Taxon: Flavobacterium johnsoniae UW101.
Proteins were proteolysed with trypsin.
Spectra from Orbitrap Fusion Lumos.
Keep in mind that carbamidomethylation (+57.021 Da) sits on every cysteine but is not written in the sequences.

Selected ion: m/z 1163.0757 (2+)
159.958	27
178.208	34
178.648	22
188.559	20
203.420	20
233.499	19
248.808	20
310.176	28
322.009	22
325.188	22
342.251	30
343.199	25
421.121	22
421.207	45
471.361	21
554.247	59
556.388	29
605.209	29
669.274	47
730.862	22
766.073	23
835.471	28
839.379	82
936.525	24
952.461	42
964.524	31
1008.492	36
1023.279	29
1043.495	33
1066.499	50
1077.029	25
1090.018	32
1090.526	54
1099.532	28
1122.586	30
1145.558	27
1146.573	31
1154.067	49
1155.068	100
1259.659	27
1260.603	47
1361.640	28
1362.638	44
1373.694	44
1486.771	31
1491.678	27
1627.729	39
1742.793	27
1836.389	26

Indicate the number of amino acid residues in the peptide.
It contains 21 residues.

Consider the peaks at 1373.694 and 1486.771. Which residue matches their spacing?
The gap is 113.077, which matches leucine or isoleucine (L/I), residue mass 113.084.

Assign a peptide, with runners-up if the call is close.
{"KIGATINHETGHNLGLDDEYK": 0.99}

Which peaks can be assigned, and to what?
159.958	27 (n/a)
178.208	34 (n/a)
178.648	22 (n/a)
188.559	20 (n/a)
203.420	20 (n/a)
233.499	19 (n/a)
248.808	20 (n/a)
310.176	28 (y2)
322.009	22 (n/a)
325.188	22 (n/a)
342.251	30 (n/a)
343.199	25 (internal-IGAT)
421.121	22 (n/a)
421.207	45 (y3-H2O)
471.361	21 (n/a)
554.247	59 (y4)
556.388	29 (n/a)
605.209	29 (n/a)
669.274	47 (y5)
730.862	22 (n/a)
766.073	23 (n/a)
835.471	28 (b8)
839.379	82 (y7)
936.525	24 (a9)
952.461	42 (y8)
964.524	31 (b9)
1008.492	36 (b19++)
1023.279	29 (n/a)
1043.495	33 (n/a)
1066.499	50 (y9)
1077.029	25 (n/a)
1090.018	32 (b20++)
1090.526	54 (y20-NH3++)
1099.532	28 (n/a)
1122.586	30 (b11)
1145.558	27 (n/a)
1146.573	31 (n/a)
1154.067	49 (precursor-H2O++)
1155.068	100 (n/a)
1259.659	27 (b12)
1260.603	47 (y11)
1361.640	28 (y12)
1362.638	44 (y12 13C)
1373.694	44 (b13)
1486.771	31 (b14)
1491.678	27 (n/a)
1627.729	39 (y14)
1742.793	27 (n/a)
1836.389	26 (n/a)

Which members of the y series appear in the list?
y2, y4, y5, y7, y8, y9, y11, y12 and y14.

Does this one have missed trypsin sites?
1 (after K1).